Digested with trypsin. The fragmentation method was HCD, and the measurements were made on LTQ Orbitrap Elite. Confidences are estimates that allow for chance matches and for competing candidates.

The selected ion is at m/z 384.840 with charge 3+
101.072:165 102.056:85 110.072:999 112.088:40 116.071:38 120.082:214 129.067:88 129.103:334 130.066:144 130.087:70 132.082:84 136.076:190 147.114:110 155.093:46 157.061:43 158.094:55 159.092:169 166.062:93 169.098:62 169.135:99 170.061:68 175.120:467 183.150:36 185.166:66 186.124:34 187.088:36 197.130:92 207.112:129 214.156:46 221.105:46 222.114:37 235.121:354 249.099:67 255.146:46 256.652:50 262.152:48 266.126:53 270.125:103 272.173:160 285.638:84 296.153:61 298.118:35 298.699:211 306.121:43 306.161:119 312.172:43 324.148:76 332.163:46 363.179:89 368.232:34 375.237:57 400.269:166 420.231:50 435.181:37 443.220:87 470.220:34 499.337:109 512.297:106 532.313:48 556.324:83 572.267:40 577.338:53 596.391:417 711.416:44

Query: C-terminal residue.
Arginine, i.e. R.

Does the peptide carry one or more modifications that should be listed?
None.

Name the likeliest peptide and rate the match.
HWEQEHMR (fairly confident)

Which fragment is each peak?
[(175.120, "y_1+"), (306.161, "y_2+"), (443.220, "y_3+"), (222.114, "y_3++"), (572.267, "y_4+"), (324.148, "b_2+"), (158.094, "y_1-NH3+"), (435.181, "b_3-H2O+"), (296.153, "a_2+"), (101.072, "Imm-Q"), (102.056, "Imm-E"), (110.072, "Imm-H"), (112.088, "Imm-R-NH3"), (159.092, "Imm-W")]